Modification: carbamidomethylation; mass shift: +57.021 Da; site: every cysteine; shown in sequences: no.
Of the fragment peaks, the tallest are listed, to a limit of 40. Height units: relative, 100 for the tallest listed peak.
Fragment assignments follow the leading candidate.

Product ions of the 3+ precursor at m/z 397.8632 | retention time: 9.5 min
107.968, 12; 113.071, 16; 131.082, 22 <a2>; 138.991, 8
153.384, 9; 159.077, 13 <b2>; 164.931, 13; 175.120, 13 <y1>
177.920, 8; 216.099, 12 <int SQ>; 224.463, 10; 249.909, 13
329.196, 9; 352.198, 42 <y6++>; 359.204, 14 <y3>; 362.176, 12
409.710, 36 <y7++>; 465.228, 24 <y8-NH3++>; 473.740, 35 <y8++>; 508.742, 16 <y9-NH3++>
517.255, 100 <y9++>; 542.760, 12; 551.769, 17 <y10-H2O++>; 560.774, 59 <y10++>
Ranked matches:
* ASSQDSTRPSR: very high, 99%
Elemental formula: C45H78N18O20 | Precursor error: +3.2 ppm | Matched intensity: 77% | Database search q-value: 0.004 | Source protein: Ferritin, mitochondrial (Ftmt, Q9D5H4) | Species: Mus musculus | Cleavage: one end was not made by the enzyme | Order not shown by the fragments: S6-R8, P9-S10

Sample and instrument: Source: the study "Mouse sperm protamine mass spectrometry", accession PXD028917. Organism: Mus musculus. Digestion enzyme: trypsin. Run on Q Exactive.